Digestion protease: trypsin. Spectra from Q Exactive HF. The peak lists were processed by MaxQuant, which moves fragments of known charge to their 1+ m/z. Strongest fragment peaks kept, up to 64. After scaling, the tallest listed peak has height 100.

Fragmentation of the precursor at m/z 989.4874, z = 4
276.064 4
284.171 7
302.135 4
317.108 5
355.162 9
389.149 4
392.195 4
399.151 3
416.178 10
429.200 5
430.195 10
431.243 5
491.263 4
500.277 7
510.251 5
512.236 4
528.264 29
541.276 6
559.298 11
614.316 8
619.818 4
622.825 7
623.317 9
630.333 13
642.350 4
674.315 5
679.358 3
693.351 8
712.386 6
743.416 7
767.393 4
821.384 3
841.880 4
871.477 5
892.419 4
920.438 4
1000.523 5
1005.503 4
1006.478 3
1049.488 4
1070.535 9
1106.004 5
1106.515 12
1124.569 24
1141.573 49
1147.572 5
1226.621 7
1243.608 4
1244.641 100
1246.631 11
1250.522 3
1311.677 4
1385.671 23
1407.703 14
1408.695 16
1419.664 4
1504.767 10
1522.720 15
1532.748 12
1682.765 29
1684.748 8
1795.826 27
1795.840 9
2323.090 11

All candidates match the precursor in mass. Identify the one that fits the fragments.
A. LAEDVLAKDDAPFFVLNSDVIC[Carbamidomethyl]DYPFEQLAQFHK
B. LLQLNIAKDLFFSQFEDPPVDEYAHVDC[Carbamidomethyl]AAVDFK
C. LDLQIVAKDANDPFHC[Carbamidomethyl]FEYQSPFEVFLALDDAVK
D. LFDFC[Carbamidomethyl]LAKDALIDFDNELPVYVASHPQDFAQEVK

It is A, LAEDVLAKDDAPFFVLNSDVIC[Carbamidomethyl]DYPFEQLAQFHK. b and y ions matched to peaks: 25 for A, 1 for B, 0 for C and 0 for D.

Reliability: 99%
Matched peaks: 284.171 (y2 +HK), 431.243 (y3 +F), 559.298 (y4 +Q), 630.333 (y5 +A), 743.416 (y6 +L), 871.477 (y7 +Q), 1000.523 (y8 +E), 1147.572 (y9 +F), 1244.641 (y10 +P), 622.825 (y10++), 1407.703 (y11 +Y), 1522.720 (y12 +D), 1682.765 (y13 +C[Carbamidomethyl]), 841.880 (y13++), 1795.840 (y14 +I), 1106.004 (y18++), 429.200 (b4), 528.264 (b5 +V), 712.386 (b7 +LA), 1070.535 (b10 +KDD), 1141.573 (b11 +A), 619.818 (b12++ +P), 1385.671 (b13 +F), 693.351 (b13++), 1532.748 (b14 +F), 1226.621 (y10-H2O), 614.316 (y10-NH3++), 510.251 (b5-H2O), 1504.767 (a14), 276.064 (int C[Carbamidomethyl]D), 302.135 (int SDV), 317.108 (int NSD), 389.149 (int IC[Carbamidomethyl]D), 392.195 (int PFF), 399.151 (int DDAP), 416.178 (int NSDV), 430.195 (int AKDD), 491.263 (int PFFV), 1106.515 (y18++ isotope), 1408.695 (y11 isotope)